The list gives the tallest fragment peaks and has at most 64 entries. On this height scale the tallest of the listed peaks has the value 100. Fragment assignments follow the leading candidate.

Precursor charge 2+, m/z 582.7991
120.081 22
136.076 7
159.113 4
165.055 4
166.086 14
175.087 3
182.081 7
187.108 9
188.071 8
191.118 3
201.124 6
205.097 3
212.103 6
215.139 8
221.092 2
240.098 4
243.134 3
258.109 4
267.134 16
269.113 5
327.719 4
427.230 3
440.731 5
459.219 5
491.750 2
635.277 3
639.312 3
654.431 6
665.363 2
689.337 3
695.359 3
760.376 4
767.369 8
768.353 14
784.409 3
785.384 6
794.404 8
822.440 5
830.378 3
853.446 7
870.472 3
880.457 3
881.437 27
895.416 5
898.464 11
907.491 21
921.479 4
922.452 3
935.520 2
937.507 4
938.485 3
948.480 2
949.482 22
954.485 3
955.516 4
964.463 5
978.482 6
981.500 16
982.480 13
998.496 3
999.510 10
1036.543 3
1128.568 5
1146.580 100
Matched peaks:
mz,ion
166.086,y1
267.134,y2
665.363,y5
794.404,y6
907.491,y7
1036.543,y8
258.109,b2
785.384,b6
898.464,b7
999.510,b8
240.098,b2-H2O
639.312,b5-NH3
767.369,b6-H2O
768.353,b6-NH3
880.457,b7-H2O
881.437,b7-NH3
440.731,b7-H2O 2+
981.500,b8-H2O
982.480,b8-NH3
491.750,b8-NH3 2+
870.472,a7
215.139,internal IT
243.134,internal EL
120.081,immonium F
Proposed sequence: QELEREITF (high, 99%)
Theoretical neutral mass: 1163.5823 Da
Bond coverage: 7 of 8
Source protein: Probable C-mannosyltransferase DPY19L4 (DPY19L4, Q7Z388)
Protein positions: 84-92
Protein's organism: Homo sapiens
Neutral mass: 1163.584 Da
Residues the ladder does not order: R5-E6

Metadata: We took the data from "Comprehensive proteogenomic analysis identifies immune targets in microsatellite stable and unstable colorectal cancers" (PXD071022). The biological source of the sample is Homo sapiens. Recorded for this sample: material: primary tumor tissue (large intestine); clinical group: colorectal adenocarcinoma; extract: HLA class I peptides (W6/32 immunoprecipitation). No protease step here; the peptides were measured undigested. Source instrument: Orbitrap Ascend.